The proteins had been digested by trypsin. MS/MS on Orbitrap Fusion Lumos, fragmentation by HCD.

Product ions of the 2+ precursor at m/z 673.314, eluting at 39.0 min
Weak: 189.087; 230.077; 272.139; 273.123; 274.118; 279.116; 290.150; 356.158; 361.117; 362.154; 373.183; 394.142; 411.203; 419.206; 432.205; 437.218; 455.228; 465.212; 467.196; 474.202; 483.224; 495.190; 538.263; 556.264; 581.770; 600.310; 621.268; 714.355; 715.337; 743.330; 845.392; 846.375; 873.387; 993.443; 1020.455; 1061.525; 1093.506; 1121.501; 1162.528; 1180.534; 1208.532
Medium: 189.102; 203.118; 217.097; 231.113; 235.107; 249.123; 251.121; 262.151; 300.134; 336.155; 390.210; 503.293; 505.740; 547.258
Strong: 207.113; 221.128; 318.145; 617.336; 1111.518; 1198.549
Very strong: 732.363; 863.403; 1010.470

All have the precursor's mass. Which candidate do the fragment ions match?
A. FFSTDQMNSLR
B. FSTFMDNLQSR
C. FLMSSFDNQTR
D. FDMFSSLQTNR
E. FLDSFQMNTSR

FSTFMDNLQSR, option B. In terms of matched b and y ions, the counts are 4 for A, 15 for B, 1 for C, 3 for D and 2 for E.

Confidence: near certain
Assignments: 189.09 (int. ST) | 207.11 (a2) | 217.10 (b2-H2O) | 221.13 (int. TF-CO) | 230.08 (int. DN) | 231.11 (int. TF-H2O) | 235.11 (b2) | 249.12 (int. TF) | 251.12 (int. FM-CO) | 262.15 (y2) | 279.12 (int. FM) | 318.15 (b3-H2O) | 336.16 (b3) | 361.12 (int. MDN) | 373.18 (y3-NH3) | 390.21 (y3) | 394.14 (int. FMD) | 432.21 (y7++) | 455.23 (a4) | 465.21 (b4-H2O) | 467.20 (int. STFM) | 474.20 (int. MDNL) | 483.22 (b4) | 495.19 (int. TFMD) | 503.29 (y4) | 505.74 (y8++) | 547.26 (y9-H2O++) | 556.26 (y9++) | 600.31 (y5-NH3) | 617.34 (y5) | 714.36 (y6-H2O) | 715.34 (y6-NH3) | 732.36 (y6) | 845.39 (y7-H2O) | 846.38 (y7-NH3) | 863.40 (y7) | 993.44 (y8-NH3) | 1010.47 (y8) | 1093.51 (y9-H2O) | 1111.52 (y9) | 1180.53 (y10-H2O) | 1198.55 (y10)